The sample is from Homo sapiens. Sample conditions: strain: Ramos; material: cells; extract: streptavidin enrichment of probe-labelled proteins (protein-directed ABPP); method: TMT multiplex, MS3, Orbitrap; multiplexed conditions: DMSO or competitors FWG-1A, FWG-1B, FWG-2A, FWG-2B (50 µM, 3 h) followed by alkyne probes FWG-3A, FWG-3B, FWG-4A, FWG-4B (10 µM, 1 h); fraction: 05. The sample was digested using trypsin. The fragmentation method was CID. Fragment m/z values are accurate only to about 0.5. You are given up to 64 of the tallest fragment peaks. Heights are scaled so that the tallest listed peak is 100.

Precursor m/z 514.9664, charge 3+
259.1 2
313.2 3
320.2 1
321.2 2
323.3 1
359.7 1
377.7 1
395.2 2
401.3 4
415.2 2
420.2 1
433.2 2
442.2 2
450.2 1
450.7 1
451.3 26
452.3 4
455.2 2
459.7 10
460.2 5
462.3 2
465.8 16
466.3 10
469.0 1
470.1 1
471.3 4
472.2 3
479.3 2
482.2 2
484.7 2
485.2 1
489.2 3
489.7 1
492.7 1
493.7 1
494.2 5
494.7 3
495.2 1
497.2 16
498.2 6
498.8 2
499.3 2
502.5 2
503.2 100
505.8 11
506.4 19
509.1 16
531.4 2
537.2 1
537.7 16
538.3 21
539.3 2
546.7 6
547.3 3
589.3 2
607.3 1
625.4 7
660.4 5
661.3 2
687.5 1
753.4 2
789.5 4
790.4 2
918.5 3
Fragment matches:
451.3  y1
538.3  y2
625.4  y3
313.2  y3 2+
531.4  b2
660.4  b3
789.5  b4
395.2  b4 2+
918.5  b5
459.7  b5 2+
503.2  b6 2+
546.7  b7 2+
537.7  b7-H2O 2+
509.1  precursor-H2O 3+
452.3  y1 13C
539.3  y2 13C
661.3  b3 13C
790.4  b4 13C
Leading candidate: (+304.21)-LLEEESSK(+304.21), very high, 99%
Calculated monoisotopic mass: 1541.8798 Da; Mass error: -1.6 ppm; Intensity explained: 59%; From protein: Switch-associated protein 70 (SWAP70, Q9UH65); Organism: Homo sapiens; Order not fixed by the main ion series: L1-L2